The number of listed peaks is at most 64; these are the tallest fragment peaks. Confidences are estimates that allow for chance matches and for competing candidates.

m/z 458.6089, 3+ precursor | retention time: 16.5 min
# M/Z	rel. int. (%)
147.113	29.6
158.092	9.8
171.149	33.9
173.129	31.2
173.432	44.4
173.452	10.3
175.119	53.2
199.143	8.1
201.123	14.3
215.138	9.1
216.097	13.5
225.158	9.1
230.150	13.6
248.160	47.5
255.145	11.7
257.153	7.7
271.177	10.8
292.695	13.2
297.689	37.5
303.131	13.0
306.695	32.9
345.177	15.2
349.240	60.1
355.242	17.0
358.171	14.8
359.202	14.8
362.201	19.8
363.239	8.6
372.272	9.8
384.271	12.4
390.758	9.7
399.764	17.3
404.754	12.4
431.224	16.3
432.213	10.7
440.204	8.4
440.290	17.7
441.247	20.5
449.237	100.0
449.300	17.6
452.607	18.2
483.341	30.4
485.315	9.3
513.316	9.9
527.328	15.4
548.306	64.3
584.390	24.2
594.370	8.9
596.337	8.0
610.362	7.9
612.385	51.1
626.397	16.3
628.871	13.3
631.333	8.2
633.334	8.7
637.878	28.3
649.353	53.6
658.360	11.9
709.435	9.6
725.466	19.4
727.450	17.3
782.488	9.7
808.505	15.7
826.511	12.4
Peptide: VVRKELTVSNTK
Match confidence: 99%
Close rivals: none
Mass error: +0.8 ppm
Matched intensity: 65%
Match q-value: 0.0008
Taxon: Clostridioides difficile
Observed mass: 1372.805 Da
Residues the ladder does not order: none
Annotated peaks:
147.113 → y1
171.149 → a2
173.129 → internal-TV-CO
199.143 → b2
201.123 → internal-TV
215.138 → internal-LT
216.097 → internal-NT
230.150 → y2-H2O
248.160 → y2
297.689 → b5-H2O²⁺
303.131 → internal-SNT
306.695 → b5²⁺
345.177 → y3-NH3
355.242 → b3
362.201 → y3
363.239 → b6²⁺
384.271 → internal-VRK
404.754 → b7-H2O²⁺
431.224 → y4-H2O
432.213 → y4-NH3
449.237 → y4
452.607 → precursor-H2O³⁺
483.341 → b4
513.316 → internal-VRKE
527.328 → internal-RKEL
548.306 → y5
584.390 → a5
594.370 → b5-H2O
612.385 → b5
628.871 → y11-H2O²⁺
631.333 → y6-H2O
637.878 → y11²⁺
649.353 → y6
725.466 → b6
808.505 → b7-H2O
826.511 → b7

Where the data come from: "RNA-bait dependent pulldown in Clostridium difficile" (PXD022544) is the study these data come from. The specimen is from Clostridioides difficile 630. Sample details: strain: 630; material: cell lysate; extract: RNA-bait pull-down eluate (streptavidin beads). Peptides were generated by digestion with trypsin. Precursors were fragmented using HCD; instrument: Orbitrap Fusion.